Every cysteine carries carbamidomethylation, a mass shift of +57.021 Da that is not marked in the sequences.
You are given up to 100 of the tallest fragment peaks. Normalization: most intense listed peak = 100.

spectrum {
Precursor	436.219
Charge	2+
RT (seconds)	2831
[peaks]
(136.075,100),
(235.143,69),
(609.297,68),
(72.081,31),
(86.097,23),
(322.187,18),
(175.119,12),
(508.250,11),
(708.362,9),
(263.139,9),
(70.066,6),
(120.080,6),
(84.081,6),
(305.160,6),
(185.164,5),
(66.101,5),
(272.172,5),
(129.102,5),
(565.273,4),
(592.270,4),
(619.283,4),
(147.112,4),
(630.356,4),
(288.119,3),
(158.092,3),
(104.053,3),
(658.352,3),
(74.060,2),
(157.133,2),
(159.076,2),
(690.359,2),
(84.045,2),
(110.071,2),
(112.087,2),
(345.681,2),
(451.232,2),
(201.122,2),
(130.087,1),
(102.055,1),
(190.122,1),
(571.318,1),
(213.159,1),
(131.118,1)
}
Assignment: YVTGEFR (confidence 99%)
Formula: C40H58N10O12
Calculated mass: 870.4236 Da
Share of listed intensity explained: 81%
Backbone bonds with an ion: 6 of 6
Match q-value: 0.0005
From protein: Serine/threonine-protein kinase RIO1 (Riok1, Q922Q2)
Location: 222-228
Protein's organism: Mus musculus
Neutral mass: 870.423 Da
Stretches of unproven order: none
What each peak is:
72.081  Imm-V
74.060  Imm-T
84.045  Imm-E-H2O
102.055  Imm-E
112.087  Imm-R-NH3
120.080  Imm-F
136.075  Imm-Y
158.092  y1-NH3
159.076  int(TG)
175.119  y1
201.122  int(VT)
235.143  a2
263.139  b2
288.119  int(TGE)
305.160  y2-NH3
322.187  y2
345.681  y6-H2O++
451.232  y3
508.250  y4
592.270  y5-NH3
609.297  y5
690.359  y6-H2O
708.362  y6

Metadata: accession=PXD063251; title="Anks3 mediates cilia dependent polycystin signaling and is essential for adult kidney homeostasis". The sample is from Mus musculus. Experimental condition: strain: Pkd1 flox/flox; Pax8rtTA; TetOCre; material: primary kidney cell culture; extract: anti-Anks3 immunoprecipitate, 75 kDa gel band. Digest: trypsin. Recorded on Q Exactive Plus.